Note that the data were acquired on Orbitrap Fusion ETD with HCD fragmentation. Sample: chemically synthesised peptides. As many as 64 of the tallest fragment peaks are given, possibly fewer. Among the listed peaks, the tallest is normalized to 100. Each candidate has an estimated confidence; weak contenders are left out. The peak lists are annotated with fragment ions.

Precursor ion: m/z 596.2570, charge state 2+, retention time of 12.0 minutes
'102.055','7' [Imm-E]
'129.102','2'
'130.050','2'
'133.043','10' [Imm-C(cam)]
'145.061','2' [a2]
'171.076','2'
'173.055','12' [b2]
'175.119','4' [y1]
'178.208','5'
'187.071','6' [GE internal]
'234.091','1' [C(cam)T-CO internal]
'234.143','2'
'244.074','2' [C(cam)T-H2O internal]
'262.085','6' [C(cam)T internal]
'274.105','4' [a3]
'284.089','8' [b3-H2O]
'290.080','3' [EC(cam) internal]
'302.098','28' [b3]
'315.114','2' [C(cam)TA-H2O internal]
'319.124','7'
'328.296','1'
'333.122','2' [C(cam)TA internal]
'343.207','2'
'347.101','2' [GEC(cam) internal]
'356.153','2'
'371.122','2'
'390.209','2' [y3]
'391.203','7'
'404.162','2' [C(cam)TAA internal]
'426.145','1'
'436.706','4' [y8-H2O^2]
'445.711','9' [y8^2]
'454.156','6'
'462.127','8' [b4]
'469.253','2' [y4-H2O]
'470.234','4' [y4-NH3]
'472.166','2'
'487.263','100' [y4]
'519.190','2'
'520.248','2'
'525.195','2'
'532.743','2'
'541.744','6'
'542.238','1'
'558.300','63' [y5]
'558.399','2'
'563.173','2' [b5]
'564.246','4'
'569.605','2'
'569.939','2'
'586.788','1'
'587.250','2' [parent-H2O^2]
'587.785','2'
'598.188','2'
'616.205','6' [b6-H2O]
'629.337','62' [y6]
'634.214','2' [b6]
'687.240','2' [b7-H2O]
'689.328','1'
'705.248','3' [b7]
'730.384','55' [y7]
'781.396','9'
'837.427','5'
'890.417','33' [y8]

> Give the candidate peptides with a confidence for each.
DGEC(cam)TAAPTNR [high, 99%]

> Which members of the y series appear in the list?
y1, y3, y4, y5, y6, y7 and y8.

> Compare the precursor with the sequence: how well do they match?
That is an error of +0.7 ppm, since the calculated m/z is 596.2566.